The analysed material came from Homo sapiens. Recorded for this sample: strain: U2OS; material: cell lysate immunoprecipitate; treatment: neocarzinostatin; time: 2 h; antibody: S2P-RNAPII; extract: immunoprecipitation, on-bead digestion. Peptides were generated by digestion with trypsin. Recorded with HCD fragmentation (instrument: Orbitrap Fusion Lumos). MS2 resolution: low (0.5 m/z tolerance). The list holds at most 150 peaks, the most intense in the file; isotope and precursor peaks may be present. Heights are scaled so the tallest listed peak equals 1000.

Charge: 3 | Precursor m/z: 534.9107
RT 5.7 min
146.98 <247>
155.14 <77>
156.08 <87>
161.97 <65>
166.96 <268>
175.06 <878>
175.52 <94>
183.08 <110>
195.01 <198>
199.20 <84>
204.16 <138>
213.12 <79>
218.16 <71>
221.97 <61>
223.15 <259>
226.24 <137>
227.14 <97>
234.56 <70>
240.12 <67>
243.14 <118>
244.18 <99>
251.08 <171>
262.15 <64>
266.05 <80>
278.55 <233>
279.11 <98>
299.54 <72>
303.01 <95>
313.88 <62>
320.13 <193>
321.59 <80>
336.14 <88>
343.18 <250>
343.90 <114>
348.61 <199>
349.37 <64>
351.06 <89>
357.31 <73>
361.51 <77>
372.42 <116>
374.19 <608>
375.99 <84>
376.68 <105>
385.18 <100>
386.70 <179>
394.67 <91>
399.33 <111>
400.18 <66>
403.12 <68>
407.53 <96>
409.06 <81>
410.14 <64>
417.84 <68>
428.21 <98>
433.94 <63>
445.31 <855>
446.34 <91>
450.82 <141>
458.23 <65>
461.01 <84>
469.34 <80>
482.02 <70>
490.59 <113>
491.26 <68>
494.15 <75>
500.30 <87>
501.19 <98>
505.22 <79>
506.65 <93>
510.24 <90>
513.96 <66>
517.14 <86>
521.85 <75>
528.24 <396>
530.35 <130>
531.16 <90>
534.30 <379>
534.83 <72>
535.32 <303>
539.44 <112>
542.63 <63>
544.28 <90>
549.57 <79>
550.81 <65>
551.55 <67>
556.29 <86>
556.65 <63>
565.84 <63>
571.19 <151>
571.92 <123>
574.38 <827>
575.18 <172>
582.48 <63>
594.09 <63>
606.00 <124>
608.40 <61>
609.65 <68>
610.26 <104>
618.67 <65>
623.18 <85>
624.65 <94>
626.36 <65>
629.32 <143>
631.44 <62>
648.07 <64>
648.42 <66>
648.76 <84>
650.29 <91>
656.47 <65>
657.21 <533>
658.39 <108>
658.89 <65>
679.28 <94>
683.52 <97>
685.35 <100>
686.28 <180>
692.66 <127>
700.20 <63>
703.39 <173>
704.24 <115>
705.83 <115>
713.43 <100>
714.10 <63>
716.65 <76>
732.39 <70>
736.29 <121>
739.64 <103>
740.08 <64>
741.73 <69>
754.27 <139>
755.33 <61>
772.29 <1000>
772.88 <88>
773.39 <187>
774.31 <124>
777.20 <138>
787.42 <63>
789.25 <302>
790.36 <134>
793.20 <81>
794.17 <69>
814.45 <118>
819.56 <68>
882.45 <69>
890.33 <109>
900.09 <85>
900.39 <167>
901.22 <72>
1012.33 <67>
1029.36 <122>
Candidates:
- (-17.03)-QMREEDQEEAAKR [confident, 99%]
PTMs: cyclisation to pyroglutamate on the N-terminus
Chemical formula: C63H103N21O26S
Monoisotopic mass: 1601.7104 Da
Explained intensity: 32%
Backbone bonds with an ion: 9 of 12
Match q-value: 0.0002
Source protein: Ribosome biogenesis regulatory protein homolog (RRS1, Q15050)
Residues: 291-303
Protein's organism: Homo sapiens
Fragment matches: {"175.06": "y1", "374.19": "y3", "445.31": "y4", "574.38": "y5", "703.39": "y6", "243.14": "b2", "528.24": "b4", "657.21": "b5", "772.29": "b6", "386.70": "b6++", "900.39": "b7", "450.82": "b7++", "1029.36": "b8", "556.29": "y5-H2O", "510.24": "b4-H2O", "446.34": "y4 M+1", "658.39": "b5 M+1", "901.22": "b7 M+1"}